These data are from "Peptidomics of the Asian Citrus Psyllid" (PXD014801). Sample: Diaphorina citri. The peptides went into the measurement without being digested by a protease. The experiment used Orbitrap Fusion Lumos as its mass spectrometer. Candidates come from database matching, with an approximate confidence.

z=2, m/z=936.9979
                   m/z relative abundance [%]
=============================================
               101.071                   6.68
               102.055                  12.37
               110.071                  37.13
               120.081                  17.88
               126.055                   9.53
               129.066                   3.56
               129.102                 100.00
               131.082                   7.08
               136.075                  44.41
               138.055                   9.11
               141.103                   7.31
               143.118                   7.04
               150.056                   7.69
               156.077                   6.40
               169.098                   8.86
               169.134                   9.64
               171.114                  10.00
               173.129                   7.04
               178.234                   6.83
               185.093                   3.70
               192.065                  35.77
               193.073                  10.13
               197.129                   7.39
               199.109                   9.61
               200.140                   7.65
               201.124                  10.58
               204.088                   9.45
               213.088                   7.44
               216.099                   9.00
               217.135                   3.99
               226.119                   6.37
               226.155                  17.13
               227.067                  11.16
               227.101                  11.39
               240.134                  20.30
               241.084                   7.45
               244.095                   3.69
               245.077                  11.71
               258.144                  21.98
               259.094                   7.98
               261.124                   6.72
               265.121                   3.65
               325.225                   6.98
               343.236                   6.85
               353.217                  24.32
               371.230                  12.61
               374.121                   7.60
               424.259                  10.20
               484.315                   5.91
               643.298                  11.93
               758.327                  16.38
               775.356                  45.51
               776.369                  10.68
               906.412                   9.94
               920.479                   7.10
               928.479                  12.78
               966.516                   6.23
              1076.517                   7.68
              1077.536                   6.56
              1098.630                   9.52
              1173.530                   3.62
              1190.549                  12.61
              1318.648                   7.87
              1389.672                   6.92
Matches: {"GLSILAKNGLMPKSDSQN": 0.99}
PTMs: none
Chemical formula: C79H137N23O27S
Calculated monoisotopic mass: 1871.9775 Da
Share of listed intensity explained: 32%
Bonds covered: 10 of 17
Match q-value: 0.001
Observed mass: 1871.981 Da
Residues whose order the peaks leave open: G1-L2, G9-L10, P12-S16, Q17-N18
Peaks accounted for: immonium Q (101.071); a2 (143.118); b2 (171.114); b3-H2O (240.134); y2-NH3 (244.095); b3 (258.144); y2 (261.124); a4 (343.236); b4-H2O (353.217); b4 (371.230); b5 (484.315); y7-NH3 (758.327); y7 (775.356); y8 (906.412); precursor-NH3++ (928.479); y10 (1076.517); b11 (1098.630); y11-NH3 (1173.530); y11 (1190.549); y12 (1318.648); y13 (1389.672)